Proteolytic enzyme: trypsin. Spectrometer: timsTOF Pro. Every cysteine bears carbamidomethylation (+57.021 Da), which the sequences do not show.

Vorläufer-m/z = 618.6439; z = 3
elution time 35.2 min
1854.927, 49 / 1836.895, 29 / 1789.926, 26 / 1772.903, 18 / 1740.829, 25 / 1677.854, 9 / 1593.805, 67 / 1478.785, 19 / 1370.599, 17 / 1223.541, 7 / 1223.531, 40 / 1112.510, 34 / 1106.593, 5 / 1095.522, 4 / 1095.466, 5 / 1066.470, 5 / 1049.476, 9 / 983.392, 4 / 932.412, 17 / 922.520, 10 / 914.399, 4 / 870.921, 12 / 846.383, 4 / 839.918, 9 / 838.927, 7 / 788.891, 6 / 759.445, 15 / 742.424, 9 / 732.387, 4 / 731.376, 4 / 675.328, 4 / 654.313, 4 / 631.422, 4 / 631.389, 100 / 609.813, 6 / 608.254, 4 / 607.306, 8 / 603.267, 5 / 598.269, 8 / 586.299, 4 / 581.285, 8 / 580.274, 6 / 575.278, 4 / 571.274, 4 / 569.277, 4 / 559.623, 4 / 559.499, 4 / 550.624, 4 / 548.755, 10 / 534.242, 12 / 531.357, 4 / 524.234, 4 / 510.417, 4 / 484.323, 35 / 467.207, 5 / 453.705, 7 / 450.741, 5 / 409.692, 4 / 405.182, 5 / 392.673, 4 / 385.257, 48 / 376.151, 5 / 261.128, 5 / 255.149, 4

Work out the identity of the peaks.
b2 at 261.128 | b3 at 376.151 | y3 at 385.257 | y4 at 484.323 | b10-H2O 2+ at 603.267 | y5 at 631.389 | y12-NH3 2+ at 731.376 | y6-NH3 at 742.424 | y6 at 759.445 | y13-NH3 2+ at 788.891 | y14 2+ at 870.921 | b8-H2O at 914.399 | y7 at 922.520 | b8 at 932.412 | b9 at 1095.466 | y9 at 1106.593 | b10 at 1223.531 | b11 at 1370.599 | y12 at 1478.785 | y13 at 1593.805 | y14 at 1740.829

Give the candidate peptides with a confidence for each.
1) LM[Oxidation]DDRTPSYQFVPIR - almost certain

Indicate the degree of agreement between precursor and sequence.
Calculated m/z 618.6453 implies an error of -2.3 ppm.

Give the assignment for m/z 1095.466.
m/z 1095.466 is identified as b9, representing the first 9 residues (LMDDRTPSY), charge 1+.

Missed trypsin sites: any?
1, namely after R5.

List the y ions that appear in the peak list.
y3, y4, y5, y6, y7, y9, y12, y13 and y14.